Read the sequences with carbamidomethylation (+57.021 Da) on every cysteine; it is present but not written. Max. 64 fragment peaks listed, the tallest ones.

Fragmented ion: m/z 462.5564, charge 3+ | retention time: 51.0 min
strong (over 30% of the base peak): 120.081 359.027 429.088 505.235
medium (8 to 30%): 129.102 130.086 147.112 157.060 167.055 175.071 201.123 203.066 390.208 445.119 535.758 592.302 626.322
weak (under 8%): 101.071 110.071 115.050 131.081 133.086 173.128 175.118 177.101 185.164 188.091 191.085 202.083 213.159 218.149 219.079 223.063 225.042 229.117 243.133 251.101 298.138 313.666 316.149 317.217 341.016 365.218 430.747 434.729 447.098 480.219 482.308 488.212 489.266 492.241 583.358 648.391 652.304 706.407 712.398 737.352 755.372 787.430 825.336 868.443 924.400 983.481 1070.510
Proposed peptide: SDLSDLEHGDAVK (99%)
Molecular formula: C57H92N16O24 | Calculated mass: 1384.6470 Da | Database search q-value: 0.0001 | Protein: ABC transporter B family member 25 (AXG93_3661s1460, A0A176VJR3) | Protein's organism: Marchantia polymorpha | Observed mass: 1384.647 Da
Explained peaks: {"y1": 147.112, "a2": 175.071, "y10(2+)": 535.758, "b2": 203.066, "y1-H2O": 129.102, "y1-NH3": 130.086, "y6": 626.322, "y11(2+)": 592.302, "y5": 489.266, "b3": 316.149, "y9(2+)": 492.241, "y7": 755.372, "y8(2+)": 434.729, "y3": 317.217, "imm(H)": 110.071, "y9": 983.481, "b3-H2O": 298.138, "y6(2+)": 313.666, "y10": 1070.510, "y7-H2O": 737.352, "y8": 868.443}

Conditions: The sample analysed here came from Marchantia polymorpha. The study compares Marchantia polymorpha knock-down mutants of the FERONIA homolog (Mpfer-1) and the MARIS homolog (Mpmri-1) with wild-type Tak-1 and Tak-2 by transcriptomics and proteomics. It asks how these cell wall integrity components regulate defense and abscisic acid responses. The sample: run type: fraction series; material: thallus with rhizoids; pooled conditions: Tak-1, Tak-2, Mpfer-1, Mpmri-1; extract: strong cation exchange fractionation; fraction: SCX fraction 5. The digestion used trypsin. Peptides were fragmented with HCD and the spectra were recorded on Q Exactive Plus.